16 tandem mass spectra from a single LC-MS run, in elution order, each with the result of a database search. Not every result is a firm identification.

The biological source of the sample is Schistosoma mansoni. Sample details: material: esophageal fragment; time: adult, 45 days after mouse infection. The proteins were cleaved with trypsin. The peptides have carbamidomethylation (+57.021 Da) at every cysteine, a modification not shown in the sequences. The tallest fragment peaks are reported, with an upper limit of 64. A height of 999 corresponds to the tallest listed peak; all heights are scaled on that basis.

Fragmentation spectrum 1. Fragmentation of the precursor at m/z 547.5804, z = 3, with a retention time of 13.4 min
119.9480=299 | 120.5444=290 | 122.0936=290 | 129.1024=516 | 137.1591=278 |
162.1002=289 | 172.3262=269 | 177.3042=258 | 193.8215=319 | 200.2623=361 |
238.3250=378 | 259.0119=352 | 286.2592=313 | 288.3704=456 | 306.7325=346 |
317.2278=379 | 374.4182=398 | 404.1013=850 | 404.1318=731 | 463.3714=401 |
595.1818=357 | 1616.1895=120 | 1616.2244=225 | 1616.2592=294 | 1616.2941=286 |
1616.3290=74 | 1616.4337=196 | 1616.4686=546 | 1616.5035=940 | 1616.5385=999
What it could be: no confident match

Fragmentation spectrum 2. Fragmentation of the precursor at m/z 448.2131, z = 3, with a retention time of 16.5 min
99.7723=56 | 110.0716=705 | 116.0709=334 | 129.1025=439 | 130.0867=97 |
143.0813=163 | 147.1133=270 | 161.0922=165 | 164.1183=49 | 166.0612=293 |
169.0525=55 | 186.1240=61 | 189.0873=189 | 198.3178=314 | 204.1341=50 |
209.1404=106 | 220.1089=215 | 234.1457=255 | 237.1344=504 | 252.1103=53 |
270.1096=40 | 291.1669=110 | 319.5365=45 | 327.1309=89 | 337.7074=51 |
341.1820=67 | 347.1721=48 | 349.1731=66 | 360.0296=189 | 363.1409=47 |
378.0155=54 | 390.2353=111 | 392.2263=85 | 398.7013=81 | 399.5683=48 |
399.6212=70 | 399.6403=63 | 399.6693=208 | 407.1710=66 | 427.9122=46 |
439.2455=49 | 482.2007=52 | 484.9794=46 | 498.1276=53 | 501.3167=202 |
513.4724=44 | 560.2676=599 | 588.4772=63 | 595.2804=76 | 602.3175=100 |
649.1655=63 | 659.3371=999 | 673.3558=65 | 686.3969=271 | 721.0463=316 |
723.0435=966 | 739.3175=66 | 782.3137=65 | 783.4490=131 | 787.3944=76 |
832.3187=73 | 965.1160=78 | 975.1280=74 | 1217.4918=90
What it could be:
1) STTEHNLPNDSK: 0.99
Precursor error: +1.0 ppm
What each peak is: 147.11: y1, 234.15: y2, 349.17: y3, 560.27: y5, 673.36: y6, 787.39: y7, 189.09: b2, 129.10: y1-18, 130.09: y1-17, 327.13: b6-17^2, 161.09: a2, 482.20: internal TEHN, 110.07: imm. H
Another precursor seems to contribute: VHGPDVSGK/2 at m/z 448.24, with 204.13: y2, 237.13: b2, 291.17: y3, 390.24: y4, 602.32: y6, 659.34: y7

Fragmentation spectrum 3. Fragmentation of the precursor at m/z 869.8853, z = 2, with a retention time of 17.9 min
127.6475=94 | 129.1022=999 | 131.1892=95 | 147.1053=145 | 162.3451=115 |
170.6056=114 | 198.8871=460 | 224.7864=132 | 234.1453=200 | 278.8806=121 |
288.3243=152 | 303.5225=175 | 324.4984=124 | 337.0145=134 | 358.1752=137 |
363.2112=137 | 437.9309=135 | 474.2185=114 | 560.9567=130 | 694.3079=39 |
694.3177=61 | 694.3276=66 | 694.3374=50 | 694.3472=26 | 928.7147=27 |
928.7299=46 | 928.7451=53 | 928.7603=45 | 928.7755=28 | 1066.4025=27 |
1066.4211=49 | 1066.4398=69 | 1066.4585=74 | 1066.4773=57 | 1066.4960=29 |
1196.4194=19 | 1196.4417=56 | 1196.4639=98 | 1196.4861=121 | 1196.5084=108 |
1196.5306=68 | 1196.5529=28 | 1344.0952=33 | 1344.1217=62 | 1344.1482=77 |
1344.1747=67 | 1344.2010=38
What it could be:
1) KNDSVEGEDATTEESK: 0.90
Precursor error: +1.1 ppm
What each peak is: 234.15: y2, 694.33: y6, 1066.46: y10, 358.18: b3, 129.10: y1-18, 474.22: y4-18

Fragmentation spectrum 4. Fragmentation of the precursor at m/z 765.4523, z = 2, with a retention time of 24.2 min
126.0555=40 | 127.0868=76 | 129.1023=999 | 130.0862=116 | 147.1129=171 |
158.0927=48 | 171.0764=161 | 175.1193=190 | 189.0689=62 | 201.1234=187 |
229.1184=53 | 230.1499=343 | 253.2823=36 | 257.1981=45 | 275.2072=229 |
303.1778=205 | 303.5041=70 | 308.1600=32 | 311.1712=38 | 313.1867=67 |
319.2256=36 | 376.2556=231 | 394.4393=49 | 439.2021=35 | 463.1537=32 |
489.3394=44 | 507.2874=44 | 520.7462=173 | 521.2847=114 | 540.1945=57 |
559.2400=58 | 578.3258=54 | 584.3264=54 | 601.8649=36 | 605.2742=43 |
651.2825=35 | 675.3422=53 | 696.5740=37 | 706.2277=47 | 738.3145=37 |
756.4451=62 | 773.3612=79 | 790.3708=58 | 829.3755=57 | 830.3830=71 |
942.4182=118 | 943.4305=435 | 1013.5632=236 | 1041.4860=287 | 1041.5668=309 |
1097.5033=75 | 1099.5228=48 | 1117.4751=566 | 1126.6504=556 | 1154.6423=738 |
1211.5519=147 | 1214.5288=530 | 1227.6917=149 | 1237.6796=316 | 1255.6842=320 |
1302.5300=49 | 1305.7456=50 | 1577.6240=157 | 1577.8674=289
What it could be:
1) KNANRPNFVITKK: 0.90
Precursor error: +4.1 ppm
What each peak is: 147.11: y1, 275.21: y2, 376.26: y3, 489.34: y4, 584.33: b5, 1041.57: b9, 521.28: b9^2, 1154.64: b10, 1255.68: b11, 129.10: y1-18, 130.09: y1-17, 257.20: y2-18, 1237.68: b11-18, 1013.56: a9, 1126.65: a10, 1227.69: a11, 756.45: parent-18^2

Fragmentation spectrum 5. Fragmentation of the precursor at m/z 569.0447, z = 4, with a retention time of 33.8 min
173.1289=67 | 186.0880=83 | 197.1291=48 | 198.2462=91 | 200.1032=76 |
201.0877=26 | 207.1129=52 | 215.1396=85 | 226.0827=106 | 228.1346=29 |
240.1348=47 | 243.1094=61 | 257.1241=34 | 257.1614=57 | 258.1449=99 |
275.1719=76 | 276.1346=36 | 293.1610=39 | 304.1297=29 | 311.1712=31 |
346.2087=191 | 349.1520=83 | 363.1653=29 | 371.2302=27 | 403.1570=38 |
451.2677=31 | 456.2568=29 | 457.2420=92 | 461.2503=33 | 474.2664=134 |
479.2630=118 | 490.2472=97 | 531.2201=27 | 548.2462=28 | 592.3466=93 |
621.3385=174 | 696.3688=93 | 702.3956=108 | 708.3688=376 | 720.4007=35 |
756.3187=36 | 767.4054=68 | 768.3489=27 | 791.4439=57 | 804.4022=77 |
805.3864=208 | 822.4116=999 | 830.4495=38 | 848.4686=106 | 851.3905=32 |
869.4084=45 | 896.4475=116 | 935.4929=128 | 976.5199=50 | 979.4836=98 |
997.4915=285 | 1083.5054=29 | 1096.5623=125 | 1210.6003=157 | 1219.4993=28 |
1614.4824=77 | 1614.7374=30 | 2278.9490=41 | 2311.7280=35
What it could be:
1) KLESTHAETVNQLNSFQAQK: 0.99
Precursor error: +2.2 ppm
What each peak is: 275.17: y2, 346.21: y3, 474.27: y4, 621.34: y5, 311.17: y5^2, 708.37: y6, 822.41: y7, 935.49: y8, 371.23: b3, 696.37: b6, 767.41: b7, 896.45: b8, 997.49: b9, 1096.56: b10, 1210.60: b11, 257.16: y2-18, 258.14: y2-17, 456.26: y4-18, 457.24: y4-17, 804.40: y7-18, 805.39: y7-17, 979.48: b9-18, 490.25: b9-18^2, 200.10: internal QA, 201.09: internal AE, 228.13: internal LN, 243.11: internal NQ, 276.13: internal FQ, 349.15: internal NSF, 363.17: internal SFQ

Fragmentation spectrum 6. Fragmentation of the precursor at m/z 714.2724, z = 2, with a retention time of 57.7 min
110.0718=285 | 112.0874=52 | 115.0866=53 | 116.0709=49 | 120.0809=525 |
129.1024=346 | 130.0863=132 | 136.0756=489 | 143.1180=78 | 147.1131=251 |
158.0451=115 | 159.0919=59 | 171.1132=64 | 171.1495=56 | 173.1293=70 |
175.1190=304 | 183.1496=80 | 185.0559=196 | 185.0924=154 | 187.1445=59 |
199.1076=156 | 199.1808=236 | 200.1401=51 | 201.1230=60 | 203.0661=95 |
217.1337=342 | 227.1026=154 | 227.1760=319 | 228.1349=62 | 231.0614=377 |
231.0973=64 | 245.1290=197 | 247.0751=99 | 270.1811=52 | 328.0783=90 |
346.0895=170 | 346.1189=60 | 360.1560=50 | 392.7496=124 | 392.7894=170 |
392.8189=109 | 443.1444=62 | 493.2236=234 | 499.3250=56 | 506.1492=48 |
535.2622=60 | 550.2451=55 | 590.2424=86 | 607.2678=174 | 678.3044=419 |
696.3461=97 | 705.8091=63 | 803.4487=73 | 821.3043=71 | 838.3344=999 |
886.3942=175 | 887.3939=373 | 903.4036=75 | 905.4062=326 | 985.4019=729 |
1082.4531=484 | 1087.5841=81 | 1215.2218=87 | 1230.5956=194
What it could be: not identified

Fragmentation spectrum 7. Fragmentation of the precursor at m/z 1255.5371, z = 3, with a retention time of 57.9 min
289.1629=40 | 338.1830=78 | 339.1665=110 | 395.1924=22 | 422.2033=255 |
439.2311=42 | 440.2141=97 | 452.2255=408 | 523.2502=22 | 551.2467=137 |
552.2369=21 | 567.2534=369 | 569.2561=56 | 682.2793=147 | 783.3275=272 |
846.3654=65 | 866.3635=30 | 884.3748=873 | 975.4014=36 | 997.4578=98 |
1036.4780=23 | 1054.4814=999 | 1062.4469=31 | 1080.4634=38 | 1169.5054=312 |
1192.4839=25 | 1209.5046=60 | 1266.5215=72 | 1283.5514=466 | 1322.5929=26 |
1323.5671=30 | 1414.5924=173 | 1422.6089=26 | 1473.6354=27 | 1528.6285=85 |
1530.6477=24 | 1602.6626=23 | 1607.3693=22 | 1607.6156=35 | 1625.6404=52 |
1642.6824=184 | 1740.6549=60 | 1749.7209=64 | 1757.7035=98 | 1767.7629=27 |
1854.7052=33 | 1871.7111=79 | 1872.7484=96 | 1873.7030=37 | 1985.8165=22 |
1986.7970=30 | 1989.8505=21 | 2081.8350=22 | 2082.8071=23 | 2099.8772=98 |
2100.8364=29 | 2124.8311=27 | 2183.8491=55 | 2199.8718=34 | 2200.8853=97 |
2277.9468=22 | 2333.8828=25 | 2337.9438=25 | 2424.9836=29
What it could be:
1) QINTEYDESFLSHTNIDDNNMNDGITTDDYNR: 0.99
Precursor error: +2.1 ppm
What each peak is: 289.16: y2, 452.23: y3, 567.25: y4, 682.28: y5, 783.33: y6, 884.37: y7, 997.46: y8, 1054.48: y9, 1169.51: y10, 1283.55: y11, 1414.59: y12, 1528.63: y13, 1642.68: y14, 1757.70: y15, 1872.75: y16, 1985.82: y17, 2099.88: y18, 2200.89: y19, 2337.94: y20, 2424.98: y21, 866.36: y7-18, 1036.48: y9-18, 1266.52: y11-17, 1625.64: y14-17, 1854.71: y16-18, 2081.84: y18-18, 338.18: b3-18, 339.17: b3-17, 439.23: b4-18, 440.21: b4-17, 569.26: b5-17, 846.37: b7-18, 975.40: b8-18, 1062.45: b9-18, 1209.50: b10-18, 1322.59: b11-18, 1323.57: b11-17

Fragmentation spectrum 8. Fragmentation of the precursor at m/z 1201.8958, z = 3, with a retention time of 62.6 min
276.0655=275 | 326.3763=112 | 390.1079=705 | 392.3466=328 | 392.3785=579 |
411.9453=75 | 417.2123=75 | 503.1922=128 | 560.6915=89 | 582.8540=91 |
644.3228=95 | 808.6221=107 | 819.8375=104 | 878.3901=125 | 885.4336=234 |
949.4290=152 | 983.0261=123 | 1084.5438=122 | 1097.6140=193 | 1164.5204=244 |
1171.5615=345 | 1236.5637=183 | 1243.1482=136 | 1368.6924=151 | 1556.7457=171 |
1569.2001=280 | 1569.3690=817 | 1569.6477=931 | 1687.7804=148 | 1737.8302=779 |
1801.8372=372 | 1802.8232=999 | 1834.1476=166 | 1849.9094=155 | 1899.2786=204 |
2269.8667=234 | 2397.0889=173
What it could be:
1) CDNLSADGASVIGLQMGLPQNQVASQAGM[Oxidation]SFGAHR: 0.60
2) anything else: 0.40
What each peak is: 878.39: y8, 949.43: y9, 1164.52: y11, 1801.84: y17, 276.07: b2, 390.11: b3, 503.19: b4, 1802.82: b18, 885.43: y9-64, 1171.56: y12-64, 1737.83: y17-64

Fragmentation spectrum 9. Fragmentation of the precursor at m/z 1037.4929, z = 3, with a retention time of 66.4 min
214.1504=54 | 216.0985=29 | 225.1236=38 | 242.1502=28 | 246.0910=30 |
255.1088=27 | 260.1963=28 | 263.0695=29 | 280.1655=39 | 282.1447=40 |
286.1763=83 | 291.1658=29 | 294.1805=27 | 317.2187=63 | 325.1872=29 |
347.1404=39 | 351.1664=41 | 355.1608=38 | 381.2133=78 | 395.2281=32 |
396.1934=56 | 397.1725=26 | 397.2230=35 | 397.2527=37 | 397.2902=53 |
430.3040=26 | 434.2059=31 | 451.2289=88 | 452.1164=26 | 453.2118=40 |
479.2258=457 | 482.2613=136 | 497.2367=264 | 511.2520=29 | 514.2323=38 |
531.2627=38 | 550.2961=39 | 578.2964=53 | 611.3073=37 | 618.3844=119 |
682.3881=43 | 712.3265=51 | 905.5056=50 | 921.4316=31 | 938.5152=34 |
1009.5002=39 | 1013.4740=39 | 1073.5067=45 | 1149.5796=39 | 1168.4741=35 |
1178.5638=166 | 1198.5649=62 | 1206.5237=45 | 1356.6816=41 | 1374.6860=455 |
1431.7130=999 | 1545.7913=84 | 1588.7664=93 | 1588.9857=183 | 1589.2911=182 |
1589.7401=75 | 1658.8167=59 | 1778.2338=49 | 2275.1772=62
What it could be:
1) QIGNTVTPTVTFTMDGDKMTM[Oxidation]LTESTFK: 0.55
2) QIGNTVTPTVTFTMDGDKM[Oxidation]TMLTESTFK: 0.05
3) anything else: 0.40
What each peak is (first sequence): 294.18: y2, 395.23: y3, 482.26: y4, 611.31: y5, 1073.51: y9, 242.15: b2, 225.12: b2-17, 282.14: b3-17, 497.24: b5-17, 1588.77: b15-18, 1589.74: b15-17
Another precursor seems to contribute: LATMNLGPQDETWSTLGLK/2 at m/z 1038.03, with 260.20: y2, 286.18: b3, 317.22: y3, 430.30: y4, 531.26: b5, 618.38: y6, 905.51: y8, 1149.58: y10, 1374.69: y12, 1431.71: y13

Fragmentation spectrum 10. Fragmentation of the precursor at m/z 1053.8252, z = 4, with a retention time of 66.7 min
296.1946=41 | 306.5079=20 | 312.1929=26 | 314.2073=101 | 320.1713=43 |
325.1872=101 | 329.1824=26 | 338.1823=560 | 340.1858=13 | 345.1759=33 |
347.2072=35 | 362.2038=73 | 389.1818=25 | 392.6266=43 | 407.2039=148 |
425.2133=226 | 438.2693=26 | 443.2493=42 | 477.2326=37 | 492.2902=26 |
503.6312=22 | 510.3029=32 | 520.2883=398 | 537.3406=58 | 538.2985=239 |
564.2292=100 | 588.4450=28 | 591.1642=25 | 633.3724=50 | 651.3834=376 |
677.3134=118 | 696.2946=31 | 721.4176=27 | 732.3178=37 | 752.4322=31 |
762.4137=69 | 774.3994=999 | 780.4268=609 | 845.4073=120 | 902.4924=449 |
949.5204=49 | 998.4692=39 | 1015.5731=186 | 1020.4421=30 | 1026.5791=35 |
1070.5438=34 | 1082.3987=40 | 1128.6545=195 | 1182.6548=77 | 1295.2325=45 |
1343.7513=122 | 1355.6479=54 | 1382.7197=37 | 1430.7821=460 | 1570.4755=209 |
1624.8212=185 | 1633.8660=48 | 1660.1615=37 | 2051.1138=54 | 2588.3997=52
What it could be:
1) SHISLLEPAPSSYELPKPLTPSPINISSQLIKPSLDQSK: 0.90
Precursor error: -0.3 ppm
What each peak is: 362.20: y3, 477.23: y4, 774.40: y7, 902.49: y8, 1015.57: y9, 1128.65: y10, 1343.75: y12, 1430.78: y13, 1026.58: y19^2, 338.18: b3, 425.21: b4, 538.30: b5, 651.38: b6, 780.43: b7, 1624.82: b15, 345.18: y3-17, 320.17: b3-18, 407.20: b4-18, 520.29: b5-18, 633.37: b6-18, 762.41: b7-18, 510.30: a5, 752.43: a7, 296.19: internal ISL-18, 312.19: internal PLT, 314.21: internal ISL, 325.19: internal PIN, 329.18: internal SQL, 340.19: internal LEP, 438.27: internal PINI, 443.25: internal SLLE, 537.34: internal PKPLT, 564.23: internal PSSYE, 677.31: internal PSSYEL

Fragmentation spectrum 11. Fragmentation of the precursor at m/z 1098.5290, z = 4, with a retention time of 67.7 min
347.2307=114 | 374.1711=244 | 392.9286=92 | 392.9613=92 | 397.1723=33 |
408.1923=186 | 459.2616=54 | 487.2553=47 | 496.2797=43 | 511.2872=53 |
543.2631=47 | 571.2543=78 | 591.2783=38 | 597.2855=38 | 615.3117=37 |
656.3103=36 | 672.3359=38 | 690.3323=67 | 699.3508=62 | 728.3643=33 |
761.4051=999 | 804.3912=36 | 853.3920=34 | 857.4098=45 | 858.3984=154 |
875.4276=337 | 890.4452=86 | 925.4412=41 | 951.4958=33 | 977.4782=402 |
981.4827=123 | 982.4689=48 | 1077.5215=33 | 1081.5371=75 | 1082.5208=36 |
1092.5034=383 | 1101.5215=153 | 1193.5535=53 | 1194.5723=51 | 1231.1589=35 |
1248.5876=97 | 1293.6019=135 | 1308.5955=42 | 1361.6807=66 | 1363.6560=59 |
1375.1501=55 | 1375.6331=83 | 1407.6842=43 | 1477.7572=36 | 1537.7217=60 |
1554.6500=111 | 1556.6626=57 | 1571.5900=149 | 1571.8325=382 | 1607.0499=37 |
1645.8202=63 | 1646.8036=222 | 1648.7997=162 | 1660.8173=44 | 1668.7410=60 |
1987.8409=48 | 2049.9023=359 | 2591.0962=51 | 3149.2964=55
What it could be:
1) FSQLDVNAPEFIPGQPFYYKPEGVISCNTDSEPSTETVK: 0.90
Precursor error: +5.5 ppm
What each peak is: 347.23: y3, 761.41: y7, 890.45: y8, 977.48: y9, 1092.50: y10, 1193.55: y11, 597.29: y11^2, 1554.65: y14, 2049.90: y19, 591.28: b5, 804.39: b7, 875.43: b8, 1101.52: b10, 1248.59: b11, 1361.68: b12, 672.34: b6-18, 857.41: b8-18, 858.40: b8-17, 374.17: internal PEF, 408.19: internal PFY, 487.26: internal PEFI, 496.28: internal PEGVI, 571.25: internal PFYY, 699.35: internal PFYYK

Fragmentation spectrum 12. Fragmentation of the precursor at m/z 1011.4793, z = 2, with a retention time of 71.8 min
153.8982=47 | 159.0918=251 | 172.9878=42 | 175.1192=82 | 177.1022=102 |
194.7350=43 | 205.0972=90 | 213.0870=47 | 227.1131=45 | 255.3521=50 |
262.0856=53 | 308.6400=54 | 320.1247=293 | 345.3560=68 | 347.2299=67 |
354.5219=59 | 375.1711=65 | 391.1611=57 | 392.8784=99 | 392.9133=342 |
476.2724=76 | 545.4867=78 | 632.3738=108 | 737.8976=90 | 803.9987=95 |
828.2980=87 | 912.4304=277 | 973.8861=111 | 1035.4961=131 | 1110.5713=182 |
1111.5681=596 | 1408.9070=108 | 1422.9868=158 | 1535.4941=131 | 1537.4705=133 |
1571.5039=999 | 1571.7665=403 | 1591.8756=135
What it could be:
1) GFDAFM[Oxidation]NIVVSDAYEVTK: 0.90
Precursor error: -0.6 ppm
What each peak is: 347.23: y3, 476.27: y4, 912.43: y8, 1110.57: y10, 205.10: b2, 320.12: b3, 391.16: b4, 177.10: a2

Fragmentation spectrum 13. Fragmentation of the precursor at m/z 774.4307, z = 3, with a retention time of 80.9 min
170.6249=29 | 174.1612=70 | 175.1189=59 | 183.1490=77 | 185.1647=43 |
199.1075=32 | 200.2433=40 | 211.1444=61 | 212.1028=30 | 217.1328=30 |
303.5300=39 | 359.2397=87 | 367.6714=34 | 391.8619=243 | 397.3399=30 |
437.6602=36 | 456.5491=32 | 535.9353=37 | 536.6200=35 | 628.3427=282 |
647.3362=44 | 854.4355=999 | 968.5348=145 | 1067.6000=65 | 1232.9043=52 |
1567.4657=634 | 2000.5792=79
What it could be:
1) SSLPFISAEPLIVLPEGPDAIR: 0.60
2) anything else: 0.40
What each peak is: 175.12: y1, 359.24: y3, 628.34: y6, 854.44: y8, 183.15: internal LP-28, 211.14: internal LP

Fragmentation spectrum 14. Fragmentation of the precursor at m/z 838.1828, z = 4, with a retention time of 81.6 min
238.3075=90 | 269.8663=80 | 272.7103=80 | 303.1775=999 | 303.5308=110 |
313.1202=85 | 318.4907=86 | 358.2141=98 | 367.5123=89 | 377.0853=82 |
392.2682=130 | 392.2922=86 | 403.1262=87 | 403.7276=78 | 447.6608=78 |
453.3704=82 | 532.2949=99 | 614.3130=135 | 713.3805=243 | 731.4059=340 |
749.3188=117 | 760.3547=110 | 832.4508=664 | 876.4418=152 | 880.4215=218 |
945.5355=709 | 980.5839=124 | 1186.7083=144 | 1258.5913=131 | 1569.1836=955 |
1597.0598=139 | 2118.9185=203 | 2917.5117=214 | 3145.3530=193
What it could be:
1) VSAENLVYPIFLSQDPDCDKIITSLIDQR: 0.90
Precursor error: +3.3 ppm
What each peak is: 303.18: y2, 731.41: y6, 832.45: y7, 945.54: y8, 1186.71: y10, 614.31: b6, 713.38: b7, 876.44: b8, 358.21: internal PIF

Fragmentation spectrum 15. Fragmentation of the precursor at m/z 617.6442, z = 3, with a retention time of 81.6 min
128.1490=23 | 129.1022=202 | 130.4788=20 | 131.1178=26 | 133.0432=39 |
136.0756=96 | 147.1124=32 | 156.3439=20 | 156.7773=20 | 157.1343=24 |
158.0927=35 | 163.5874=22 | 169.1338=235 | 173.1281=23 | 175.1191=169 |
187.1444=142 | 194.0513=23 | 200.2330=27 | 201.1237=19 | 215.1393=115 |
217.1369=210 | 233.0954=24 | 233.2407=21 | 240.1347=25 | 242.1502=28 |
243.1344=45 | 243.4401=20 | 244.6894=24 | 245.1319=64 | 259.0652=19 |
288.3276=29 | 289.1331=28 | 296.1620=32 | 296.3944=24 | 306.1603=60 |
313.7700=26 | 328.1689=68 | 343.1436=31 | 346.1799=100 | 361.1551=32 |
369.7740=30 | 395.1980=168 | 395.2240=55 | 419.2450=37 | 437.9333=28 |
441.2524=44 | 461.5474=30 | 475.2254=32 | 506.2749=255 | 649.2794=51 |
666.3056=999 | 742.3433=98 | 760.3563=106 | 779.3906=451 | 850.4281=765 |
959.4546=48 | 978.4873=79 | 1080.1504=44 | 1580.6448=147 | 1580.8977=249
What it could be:
1) IMTIEGDLQAICSIMR: 0.99
Precursor error: +0.4 ppm
What each peak is: 175.12: y1, 306.16: y2, 419.25: y3, 506.27: y4, 666.31: y5, 779.39: y6, 850.43: y7, 978.49: y8, 245.13: b2, 346.18: b3, 760.36: b7, 158.09: y1-17, 289.13: y2-17, 649.28: y5-17, 328.17: b3-18, 441.25: b4-18, 742.34: b7-18, 217.14: a2, 173.13: internal SI-28, 187.14: internal TI-28, 201.12: internal SI, 215.14: internal TI, 233.10: internal MT, 242.15: internal LQ, 243.13: internal IE, 343.14: internal ICS-18, 361.16: internal ICS, 475.23: internal MTIE, 133.04: imm. C(cam)

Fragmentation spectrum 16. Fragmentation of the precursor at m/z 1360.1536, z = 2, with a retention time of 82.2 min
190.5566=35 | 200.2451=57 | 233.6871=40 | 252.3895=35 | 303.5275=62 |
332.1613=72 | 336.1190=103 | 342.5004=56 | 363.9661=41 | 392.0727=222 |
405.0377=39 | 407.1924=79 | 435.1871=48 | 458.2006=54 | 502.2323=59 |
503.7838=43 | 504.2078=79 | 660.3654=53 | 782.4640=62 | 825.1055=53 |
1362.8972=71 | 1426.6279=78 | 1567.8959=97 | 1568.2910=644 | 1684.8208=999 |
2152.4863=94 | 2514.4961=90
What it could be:
1) YDGVWSVEVPYASAMENDYALVLK: 0.60
2) anything else: 0.40
What each peak is: 1684.82: y15, 336.12: b3, 435.19: b4, 407.19: a4, 332.16: internal PYA, 458.20: internal DGVW, 502.23: internal WSVE